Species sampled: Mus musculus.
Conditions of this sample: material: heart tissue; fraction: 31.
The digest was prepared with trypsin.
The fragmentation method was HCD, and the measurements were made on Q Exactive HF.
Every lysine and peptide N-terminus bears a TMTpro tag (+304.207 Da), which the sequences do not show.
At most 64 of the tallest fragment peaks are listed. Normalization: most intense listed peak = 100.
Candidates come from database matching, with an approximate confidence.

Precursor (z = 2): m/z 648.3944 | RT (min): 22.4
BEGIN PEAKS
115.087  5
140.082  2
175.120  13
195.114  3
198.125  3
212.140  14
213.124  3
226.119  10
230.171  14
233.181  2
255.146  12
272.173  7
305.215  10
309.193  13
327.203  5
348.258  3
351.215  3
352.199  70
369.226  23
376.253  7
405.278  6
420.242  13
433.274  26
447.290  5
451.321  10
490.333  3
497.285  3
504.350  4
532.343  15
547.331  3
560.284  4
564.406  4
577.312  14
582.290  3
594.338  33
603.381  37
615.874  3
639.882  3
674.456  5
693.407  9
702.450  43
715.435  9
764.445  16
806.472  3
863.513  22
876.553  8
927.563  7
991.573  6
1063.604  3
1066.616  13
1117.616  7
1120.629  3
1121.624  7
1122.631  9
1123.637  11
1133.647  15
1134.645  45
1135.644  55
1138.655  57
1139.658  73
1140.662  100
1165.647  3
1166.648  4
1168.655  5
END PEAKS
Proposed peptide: QVAVPQPPR [0.99]
Mods: only the fixed ones
Monoisotopic mass: 1294.7682 Da
Intensity explained: 40%
Bonds covered: 8 of 8
Source protein: Cardiomyopathy-associated protein 5 (Cmya5, Q70KF4)
Position in protein: 3371-3379
Annotated peaks: 175.120 (y(1)), 255.146 (y(2)-NH3), 272.173 (y(2)), 305.215 (intact tag), 351.215 (y(3)-H2O), 352.199 (y(3)-NH3), 369.226 (y(3)), 405.278 (a(1)), 433.274 (b(1)), 497.285 (y(4)), 504.350 (a(2)), 532.343 (b(2)), 577.312 (y(5)-NH3), 594.338 (y(5)), 603.381 (b(3)), 639.882 (precursor-NH3++), 674.456 (a(4)), 693.407 (y(6)), 702.450 (b(4)), 764.445 (y(7)), 863.513 (y(8)), 927.563 (b(6))